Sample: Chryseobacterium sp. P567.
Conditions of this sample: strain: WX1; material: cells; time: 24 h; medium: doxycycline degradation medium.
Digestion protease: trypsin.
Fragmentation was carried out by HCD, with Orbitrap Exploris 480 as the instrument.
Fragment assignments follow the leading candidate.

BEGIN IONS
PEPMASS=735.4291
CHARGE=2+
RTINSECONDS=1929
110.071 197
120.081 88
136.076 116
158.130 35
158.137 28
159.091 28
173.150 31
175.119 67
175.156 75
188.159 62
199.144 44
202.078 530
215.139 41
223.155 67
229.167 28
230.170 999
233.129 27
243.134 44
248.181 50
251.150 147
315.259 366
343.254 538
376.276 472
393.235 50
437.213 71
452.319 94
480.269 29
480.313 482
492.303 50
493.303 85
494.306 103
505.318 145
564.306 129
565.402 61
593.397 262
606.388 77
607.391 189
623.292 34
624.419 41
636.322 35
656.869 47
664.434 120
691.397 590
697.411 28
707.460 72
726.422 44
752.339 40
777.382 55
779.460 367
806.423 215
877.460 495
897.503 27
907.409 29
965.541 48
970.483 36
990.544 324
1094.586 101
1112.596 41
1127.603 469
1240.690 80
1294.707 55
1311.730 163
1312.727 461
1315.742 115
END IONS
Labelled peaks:
  110.071 immonium H
  159.091 immonium W
  223.155 int(HL-CO)
  230.170 intact tag
  251.150 int(HL)
  315.259 a1
  343.254 b1
  376.276 y1
  437.213 int(HLAD)
  452.319 a2
  480.313 b2
  505.318 y2
  564.306 y7^2
  565.402 a3
  593.397 b3
  664.434 b4
  691.397 y3
  726.422 parent-H2O^2
  779.460 b5
  806.423 y4
  877.460 y5
  965.541 b6
  990.544 y6
  1094.586 b7
  1127.603 y7
Leading candidate: [TMT6plex]-IHLADWEK[TMT6plex]
Probability: 0.99
Modified residues: a TMT 6/10/11-plex tag on the N-terminus and a TMT 6/10/11-plex tag on K8; Chemical formula: C63[13C]8H110N14[15N]2O17; Precursor error: -0.5 ppm; Backbone bonds with an ion: 7 of 7; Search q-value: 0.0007; Stretches of unproven order: none